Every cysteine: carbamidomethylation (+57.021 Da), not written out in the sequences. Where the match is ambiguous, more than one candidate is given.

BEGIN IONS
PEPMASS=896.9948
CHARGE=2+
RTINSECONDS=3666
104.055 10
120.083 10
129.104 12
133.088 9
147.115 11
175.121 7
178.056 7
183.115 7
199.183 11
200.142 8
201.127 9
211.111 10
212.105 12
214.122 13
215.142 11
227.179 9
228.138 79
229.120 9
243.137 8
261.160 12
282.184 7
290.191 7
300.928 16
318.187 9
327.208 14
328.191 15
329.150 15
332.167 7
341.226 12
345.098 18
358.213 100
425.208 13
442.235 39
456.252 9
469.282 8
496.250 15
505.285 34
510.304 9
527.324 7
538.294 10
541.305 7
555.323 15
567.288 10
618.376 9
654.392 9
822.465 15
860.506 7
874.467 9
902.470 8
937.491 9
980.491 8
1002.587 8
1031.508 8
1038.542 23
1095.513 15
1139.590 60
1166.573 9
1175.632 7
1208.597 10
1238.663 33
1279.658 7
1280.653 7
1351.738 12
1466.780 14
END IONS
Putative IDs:
  LNVDLVTTDGFLFPNK - secure
Mods: none; Elemental formula: C83H129N19O25; Matched intensity: 69%; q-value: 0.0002; Stretches of unproven order: L1-N2, G10-F11
Explained peaks: 120.083 -> F immonium; 129.104 -> y1-H2O; 147.115 -> y1; 183.115 -> int VT-H2O; 200.142 -> a2; 201.127 -> int VT; 211.111 -> b2-NH3; 212.105 -> int PN; 214.122 -> int NV; 228.138 -> b2; 229.120 -> int DL; 261.160 -> y2; 318.187 -> int GFL; 327.208 -> b3; 328.191 -> int VDL; 329.150 -> int NVD; 358.213 -> y3; 425.208 -> b4-NH3; 442.235 -> b4; 505.285 -> y4; 527.324 -> a5; 538.294 -> b5-NH3; 555.323 -> b5; 618.376 -> y5; 654.392 -> b6; 822.465 -> y7; 937.491 -> y8; 1038.542 -> y9; 1139.590 -> y10; 1238.663 -> y11; 1351.738 -> y12; 1466.780 -> y13

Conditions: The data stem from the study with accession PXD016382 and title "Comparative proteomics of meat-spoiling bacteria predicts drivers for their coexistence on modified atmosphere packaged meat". Conditions of this sample: material: bacterial cells; medium: meat simulation medium; time: exponential growth phase. Enzyme used for proteolysis: trypsin. Mass spectrometer: Q Exactive HF-X. Fragmentation method: HCD.